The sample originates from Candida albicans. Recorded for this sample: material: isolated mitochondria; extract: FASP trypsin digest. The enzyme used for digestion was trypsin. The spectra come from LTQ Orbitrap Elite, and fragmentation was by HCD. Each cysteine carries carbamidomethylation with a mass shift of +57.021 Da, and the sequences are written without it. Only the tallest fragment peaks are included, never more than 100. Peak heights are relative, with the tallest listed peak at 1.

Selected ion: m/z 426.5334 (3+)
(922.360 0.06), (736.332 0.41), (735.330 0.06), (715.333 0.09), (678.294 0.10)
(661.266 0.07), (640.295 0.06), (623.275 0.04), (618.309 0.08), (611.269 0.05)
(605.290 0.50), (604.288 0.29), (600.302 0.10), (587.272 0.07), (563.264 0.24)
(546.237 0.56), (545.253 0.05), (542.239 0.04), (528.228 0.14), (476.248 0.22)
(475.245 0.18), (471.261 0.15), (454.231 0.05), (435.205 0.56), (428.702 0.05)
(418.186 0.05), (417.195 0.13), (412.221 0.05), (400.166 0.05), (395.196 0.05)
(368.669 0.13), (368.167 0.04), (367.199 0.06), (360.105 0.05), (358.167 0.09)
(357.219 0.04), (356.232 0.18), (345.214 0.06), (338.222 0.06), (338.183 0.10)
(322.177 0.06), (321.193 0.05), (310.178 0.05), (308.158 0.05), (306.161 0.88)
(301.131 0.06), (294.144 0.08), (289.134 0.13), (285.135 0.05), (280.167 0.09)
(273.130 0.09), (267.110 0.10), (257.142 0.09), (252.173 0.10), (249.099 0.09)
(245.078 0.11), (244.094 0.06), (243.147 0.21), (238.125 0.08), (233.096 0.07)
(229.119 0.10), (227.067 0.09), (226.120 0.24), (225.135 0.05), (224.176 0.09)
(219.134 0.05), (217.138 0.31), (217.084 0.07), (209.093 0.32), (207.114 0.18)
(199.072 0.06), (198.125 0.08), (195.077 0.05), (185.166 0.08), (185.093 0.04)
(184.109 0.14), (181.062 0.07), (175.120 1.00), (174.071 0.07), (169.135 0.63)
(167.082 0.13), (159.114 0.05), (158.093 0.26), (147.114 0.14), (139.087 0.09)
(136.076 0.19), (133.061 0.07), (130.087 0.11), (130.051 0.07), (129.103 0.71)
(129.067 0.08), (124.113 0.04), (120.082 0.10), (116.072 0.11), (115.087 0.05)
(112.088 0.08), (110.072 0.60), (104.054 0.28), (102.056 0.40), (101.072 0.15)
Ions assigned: y1 at 175.12 | y2 at 306.16 | y3 at 435.21 | y4-NH3 at 546.24 | imm. E at 102.06 | imm. M at 104.05 | y1-NH3 at 158.09 | y4 at 563.26 | b2-NH3 at 226.12 | b2 at 243.15 | b3 at 356.23 | imm. Q at 101.07 | b4 at 471.26 | y3-H2O at 417.20 | y2-NH3 at 289.13 | y5 at 678.29 | b5 at 600.30 | b6 at 715.33 | b6²⁺ at 358.17 | y4-H2O²⁺ at 273.13 | imm. R-NH3 at 112.09 | y5-NH3 at 661.27 | b3-H2O at 338.22 | y7 at 922.36 | b4-NH3 at 454.23 | y4-H2O at 545.25 | internal DED at 360.11 | b2-H2O at 225.14 | internal KID at 357.22
Potential peptides: {"NKIDEDQEMR": 0.98}
Modifications: none
Calculated mass: 1276.5718 Da
Mass error: +5.2 ppm
Explained intensity: 42%
Cleavages seen: 8 of 9
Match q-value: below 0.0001
Source protein: Ubiquinone biosynthesis O-methyltransferase, mitochondrial (COQ3, O93995)
Protein positions: 117-126
Measured neutral mass: 1276.578 Da